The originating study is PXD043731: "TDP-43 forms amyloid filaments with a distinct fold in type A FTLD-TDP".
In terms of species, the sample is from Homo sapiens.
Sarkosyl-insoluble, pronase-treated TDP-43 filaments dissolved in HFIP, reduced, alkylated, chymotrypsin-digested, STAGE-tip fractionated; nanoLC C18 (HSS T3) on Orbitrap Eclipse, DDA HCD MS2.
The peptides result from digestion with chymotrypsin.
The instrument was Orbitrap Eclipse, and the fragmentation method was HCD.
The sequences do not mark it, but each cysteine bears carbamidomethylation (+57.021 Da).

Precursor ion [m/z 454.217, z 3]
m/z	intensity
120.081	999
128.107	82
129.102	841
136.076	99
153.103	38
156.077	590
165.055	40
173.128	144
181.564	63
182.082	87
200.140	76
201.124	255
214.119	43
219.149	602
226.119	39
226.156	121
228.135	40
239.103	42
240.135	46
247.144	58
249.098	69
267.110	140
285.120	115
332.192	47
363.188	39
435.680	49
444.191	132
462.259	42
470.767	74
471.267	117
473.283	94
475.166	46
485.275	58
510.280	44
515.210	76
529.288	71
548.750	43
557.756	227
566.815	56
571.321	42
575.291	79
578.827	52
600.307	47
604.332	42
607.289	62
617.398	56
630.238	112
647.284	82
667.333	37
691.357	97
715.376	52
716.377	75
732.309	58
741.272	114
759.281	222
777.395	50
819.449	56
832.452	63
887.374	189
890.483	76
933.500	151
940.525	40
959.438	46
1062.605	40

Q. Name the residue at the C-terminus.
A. Histidine, written H.

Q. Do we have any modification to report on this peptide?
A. None.

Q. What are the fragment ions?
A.
y(1)+: 156.077
y(2)+: 285.120
y(4)+: 515.210
y(5)+: 630.238
y(6)+: 759.281
y(7)+: 887.374
y(7)++: 444.191
y(10)++: 557.756
y(11)++: 607.289
b(2)+: 247.144
y(2)-H2O+: 267.110
y(6)-H2O+: 741.272
y(7)-NH3++: 435.680
y(10)-H2O++: 548.750
a(2)+: 219.149
int(VGG): 214.119
int(GGI): 228.135
int(EDTE): 475.166
imm F: 120.081

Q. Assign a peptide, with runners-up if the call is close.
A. FVGGIKEDTEEH
Estimated confidence: firm, 99%

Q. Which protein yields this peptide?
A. Heterogeneous nuclear ribonucleoprotein A1 (HNRNPA1, P09651), residues 108 to 119; number of other genes with the same peptide: 3.

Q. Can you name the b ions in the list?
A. b2.

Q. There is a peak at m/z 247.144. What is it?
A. m/z 247.144 is due to b(2)+, that is, the first 2 residues (FV), charge 1+.